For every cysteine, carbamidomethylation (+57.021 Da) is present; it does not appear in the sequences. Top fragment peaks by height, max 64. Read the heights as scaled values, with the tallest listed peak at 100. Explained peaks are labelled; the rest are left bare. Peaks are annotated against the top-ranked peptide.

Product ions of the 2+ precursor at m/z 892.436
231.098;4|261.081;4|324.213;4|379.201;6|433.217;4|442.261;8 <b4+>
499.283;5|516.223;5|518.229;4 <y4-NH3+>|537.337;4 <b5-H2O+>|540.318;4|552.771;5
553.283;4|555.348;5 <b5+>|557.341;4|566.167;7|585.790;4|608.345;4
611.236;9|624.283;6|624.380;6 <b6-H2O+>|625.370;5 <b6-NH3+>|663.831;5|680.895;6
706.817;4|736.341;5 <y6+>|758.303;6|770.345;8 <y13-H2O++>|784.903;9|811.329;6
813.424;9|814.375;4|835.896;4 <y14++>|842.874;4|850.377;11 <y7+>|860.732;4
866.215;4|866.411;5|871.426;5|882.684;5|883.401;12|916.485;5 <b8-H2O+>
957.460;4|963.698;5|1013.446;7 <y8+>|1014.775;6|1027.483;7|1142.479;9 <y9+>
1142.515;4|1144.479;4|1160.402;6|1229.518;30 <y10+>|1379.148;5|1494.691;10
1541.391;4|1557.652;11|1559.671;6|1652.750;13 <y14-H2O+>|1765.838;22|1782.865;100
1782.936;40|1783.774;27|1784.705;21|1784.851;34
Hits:
1. ILNTLSEYNNSMEQK 99%
Mods: none; Elemental formula: C75H122N20O28S; Theoretical neutral mass: 1782.8458 Da; Protein match: Glutamine cyclotransferase (D1632_08895, A0A3M7LBY2); Position in protein: 24-38; Precursor neutral mass: 1782.857 Da; Residues whose order the peaks leave open: L2-T4, N10-K15

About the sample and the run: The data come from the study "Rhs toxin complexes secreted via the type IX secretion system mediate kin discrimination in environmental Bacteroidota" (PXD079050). The sample material stems from Chryseobacterium nematophagum. Sample details: material: culture supernatant (secreted proteins); time: overnight culture; extract: TCA precipitation. Cleaved with trypsin. Spectra were acquired on timsTOF HT.